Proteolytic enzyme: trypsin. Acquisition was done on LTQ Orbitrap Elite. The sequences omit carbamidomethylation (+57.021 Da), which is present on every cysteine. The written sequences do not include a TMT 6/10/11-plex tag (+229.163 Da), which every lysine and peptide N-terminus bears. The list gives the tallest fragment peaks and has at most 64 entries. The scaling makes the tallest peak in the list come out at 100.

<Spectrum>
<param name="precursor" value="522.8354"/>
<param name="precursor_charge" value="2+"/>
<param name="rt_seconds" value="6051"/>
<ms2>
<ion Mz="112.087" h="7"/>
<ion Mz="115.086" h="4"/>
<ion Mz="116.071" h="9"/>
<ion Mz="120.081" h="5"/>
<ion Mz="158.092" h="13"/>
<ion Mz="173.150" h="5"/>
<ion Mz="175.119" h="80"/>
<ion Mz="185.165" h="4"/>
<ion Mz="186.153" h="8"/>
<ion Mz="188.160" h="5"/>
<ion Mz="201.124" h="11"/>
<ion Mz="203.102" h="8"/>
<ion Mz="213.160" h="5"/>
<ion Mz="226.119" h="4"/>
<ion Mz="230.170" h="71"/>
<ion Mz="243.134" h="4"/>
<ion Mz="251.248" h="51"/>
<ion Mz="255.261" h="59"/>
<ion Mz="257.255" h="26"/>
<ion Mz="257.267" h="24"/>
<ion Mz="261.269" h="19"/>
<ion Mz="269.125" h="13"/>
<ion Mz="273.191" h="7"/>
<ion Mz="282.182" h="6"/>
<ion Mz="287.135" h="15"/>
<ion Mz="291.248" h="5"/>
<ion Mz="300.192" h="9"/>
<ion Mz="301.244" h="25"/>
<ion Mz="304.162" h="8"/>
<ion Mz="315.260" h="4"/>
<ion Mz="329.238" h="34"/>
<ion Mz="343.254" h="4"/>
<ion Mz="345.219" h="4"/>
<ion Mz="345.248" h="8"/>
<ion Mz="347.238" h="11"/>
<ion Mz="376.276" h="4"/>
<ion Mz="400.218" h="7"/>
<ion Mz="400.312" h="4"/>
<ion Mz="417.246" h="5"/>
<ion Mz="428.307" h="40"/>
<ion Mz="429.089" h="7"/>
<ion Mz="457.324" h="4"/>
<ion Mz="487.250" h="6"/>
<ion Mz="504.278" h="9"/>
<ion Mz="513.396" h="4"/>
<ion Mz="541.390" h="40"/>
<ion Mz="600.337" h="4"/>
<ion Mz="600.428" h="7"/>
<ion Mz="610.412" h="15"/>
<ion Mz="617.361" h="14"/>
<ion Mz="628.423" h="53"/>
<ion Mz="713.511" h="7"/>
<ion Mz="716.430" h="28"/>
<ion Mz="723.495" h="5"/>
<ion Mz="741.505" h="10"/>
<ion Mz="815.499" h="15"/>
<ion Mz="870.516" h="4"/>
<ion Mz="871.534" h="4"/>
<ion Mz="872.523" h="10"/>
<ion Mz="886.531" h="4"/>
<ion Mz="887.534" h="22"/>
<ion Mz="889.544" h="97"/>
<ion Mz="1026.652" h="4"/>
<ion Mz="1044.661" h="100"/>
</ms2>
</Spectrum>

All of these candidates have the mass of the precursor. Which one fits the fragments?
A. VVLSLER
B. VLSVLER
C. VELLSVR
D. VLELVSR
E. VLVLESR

(A)

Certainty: confident, 99%
Peak labels:
112.09: immonium R-NH3
158.09: y1-NH3
175.12: y1
230.17: whole tag
282.18: VLS-H2O internal
287.14: y2-NH3
300.19: VLS internal
301.24: a1
304.16: y2
329.24: b1
400.22: y3-NH3
400.31: a2
417.25: y3
428.31: b2
487.25: y4-NH3
504.28: y4
513.40: a3
541.39: b3
600.34: y5-NH3
600.43: a4
610.41: b4-H2O
617.36: y5
628.42: b4
713.51: a5
716.43: y6
723.50: b5-H2O
741.51: b5
1044.66: prec